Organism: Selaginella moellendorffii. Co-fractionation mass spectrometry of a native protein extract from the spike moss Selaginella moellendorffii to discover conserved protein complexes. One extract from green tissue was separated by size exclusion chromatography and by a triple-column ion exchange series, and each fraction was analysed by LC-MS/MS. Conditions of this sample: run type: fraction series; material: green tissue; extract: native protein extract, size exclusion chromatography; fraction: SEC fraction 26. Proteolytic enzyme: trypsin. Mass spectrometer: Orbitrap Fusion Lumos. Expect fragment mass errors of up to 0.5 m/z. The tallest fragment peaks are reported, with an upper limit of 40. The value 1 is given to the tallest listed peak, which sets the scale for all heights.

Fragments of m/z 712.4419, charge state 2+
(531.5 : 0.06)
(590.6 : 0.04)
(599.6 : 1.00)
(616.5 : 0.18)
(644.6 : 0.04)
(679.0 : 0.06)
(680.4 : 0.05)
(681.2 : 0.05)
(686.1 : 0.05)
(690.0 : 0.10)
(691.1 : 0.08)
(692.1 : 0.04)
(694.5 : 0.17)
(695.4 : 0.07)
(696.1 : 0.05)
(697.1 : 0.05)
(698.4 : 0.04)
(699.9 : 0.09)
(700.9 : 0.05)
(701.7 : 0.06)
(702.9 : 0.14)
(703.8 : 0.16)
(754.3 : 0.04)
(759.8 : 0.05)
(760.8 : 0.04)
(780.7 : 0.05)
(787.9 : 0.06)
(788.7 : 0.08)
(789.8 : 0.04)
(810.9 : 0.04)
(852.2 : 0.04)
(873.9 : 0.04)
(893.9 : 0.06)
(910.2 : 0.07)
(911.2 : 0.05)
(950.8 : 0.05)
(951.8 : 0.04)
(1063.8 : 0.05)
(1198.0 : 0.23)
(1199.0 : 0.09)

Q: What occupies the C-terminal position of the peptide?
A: The residue is lysine (K).

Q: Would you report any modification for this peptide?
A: No modifications to list.

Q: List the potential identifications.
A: LLPDELVLGLLTK (confidence 0.98)

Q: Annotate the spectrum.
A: y(5) = 531.5, y(6) +L = 644.6, y(11) = 1198.0, y(11)++ = 599.6, b(7) = 780.7, b(8) +L = 893.9, b(9) +G = 950.8, b(10) +L = 1063.8, p-H2O++ = 703.8, b(9) isotope = 951.8, y(11) isotope = 1199.0

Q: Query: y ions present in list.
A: y5, y6 and y11.

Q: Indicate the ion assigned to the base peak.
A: m/z 599.6: y(11)++, the last 11 residues (PDELVLGLLTK), charge 2+.

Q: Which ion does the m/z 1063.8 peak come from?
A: The ion b(10) accounts for m/z 1063.8: the first 10 residues (LLPDELVLGL), charge 1+.

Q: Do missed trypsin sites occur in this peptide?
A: None present.